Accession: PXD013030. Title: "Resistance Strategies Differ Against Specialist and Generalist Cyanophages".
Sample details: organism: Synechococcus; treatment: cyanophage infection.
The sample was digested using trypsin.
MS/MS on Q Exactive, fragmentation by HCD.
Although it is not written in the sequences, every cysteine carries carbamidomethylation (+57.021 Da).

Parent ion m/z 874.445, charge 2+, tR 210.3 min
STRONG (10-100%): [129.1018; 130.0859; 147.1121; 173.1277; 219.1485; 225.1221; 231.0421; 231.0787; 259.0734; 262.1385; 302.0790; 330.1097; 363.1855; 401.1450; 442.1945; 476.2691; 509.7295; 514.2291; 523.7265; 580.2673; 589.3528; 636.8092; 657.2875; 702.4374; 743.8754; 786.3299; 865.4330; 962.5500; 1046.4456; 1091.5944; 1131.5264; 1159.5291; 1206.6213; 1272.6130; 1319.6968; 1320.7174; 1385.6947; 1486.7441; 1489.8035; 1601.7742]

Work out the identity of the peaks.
{"147.11": "y1", "262.14": "y2", "363.19": "y3", "476.27": "y4", "589.35": "y5", "702.44": "y6", "962.55": "y8", "1091.59": "y9", "1206.62": "y10", "1319.70": "y11", "1489.80": "y13", "259.07": "b2", "330.11": "b3", "657.29": "b6", "786.33": "b7", "1046.45": "b9", "1159.53": "b10", "1272.61": "b11", "1385.69": "b12", "1486.74": "b13", "1601.77": "b14", "129.10": "y1-H2O", "130.09": "y1-NH3", "231.08": "a2", "1131.53": "a10", "865.43": "p-H2O++"}

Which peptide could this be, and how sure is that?
* M(+15.99)E(-18.01)AVLDEPYILLTDK (high)